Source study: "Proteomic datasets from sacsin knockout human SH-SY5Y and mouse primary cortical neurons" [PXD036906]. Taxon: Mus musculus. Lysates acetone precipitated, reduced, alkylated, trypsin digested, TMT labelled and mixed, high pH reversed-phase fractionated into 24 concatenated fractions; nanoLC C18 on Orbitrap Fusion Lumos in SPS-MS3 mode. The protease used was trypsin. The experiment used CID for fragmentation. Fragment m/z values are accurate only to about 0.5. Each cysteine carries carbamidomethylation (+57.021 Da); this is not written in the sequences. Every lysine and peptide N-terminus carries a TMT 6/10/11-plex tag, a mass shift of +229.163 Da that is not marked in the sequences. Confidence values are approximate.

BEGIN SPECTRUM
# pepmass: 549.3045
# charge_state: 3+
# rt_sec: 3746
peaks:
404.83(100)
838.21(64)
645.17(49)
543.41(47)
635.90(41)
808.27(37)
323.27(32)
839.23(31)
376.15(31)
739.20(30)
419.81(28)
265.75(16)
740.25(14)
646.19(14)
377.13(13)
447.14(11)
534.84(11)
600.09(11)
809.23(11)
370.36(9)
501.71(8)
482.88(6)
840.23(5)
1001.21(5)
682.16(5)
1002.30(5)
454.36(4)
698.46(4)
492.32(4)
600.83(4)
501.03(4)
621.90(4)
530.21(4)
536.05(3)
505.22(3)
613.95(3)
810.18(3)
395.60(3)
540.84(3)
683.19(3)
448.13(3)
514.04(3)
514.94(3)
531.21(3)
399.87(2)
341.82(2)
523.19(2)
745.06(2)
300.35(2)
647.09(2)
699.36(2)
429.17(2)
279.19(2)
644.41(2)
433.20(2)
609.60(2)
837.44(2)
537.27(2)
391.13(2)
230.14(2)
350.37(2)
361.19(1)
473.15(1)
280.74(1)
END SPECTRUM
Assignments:
265.75 y3²⁺
323.27 y4²⁺
370.36 b5²⁺
376.15 y1
395.60 y5-H2O²⁺
404.83 y5²⁺
419.81 b6²⁺
447.14 y2
448.13 y2+i
501.03 b7²⁺
530.21 y3
543.41 p-H2O³⁺
600.09 b9²⁺
635.90 b10²⁺
645.17 y4
646.19 y4+i
682.16 b4
683.19 b4+i
739.20 b5
740.25 b5+i
808.27 y5
809.23 y5+i
838.21 b6
839.23 b6+i
1001.21 b7
Putative peptide: AAYFGVYDT[Dehydrated]AK, probability 0.70; AAYFGVYD[Dehydrated]TAK, probability 0.20
Protein: ADP/ATP translocase 1 (Slc25a4, P48962) | Protein positions: 189-199 | Protein's organism: Mus musculus | Measured neutral mass: 1644.892 Da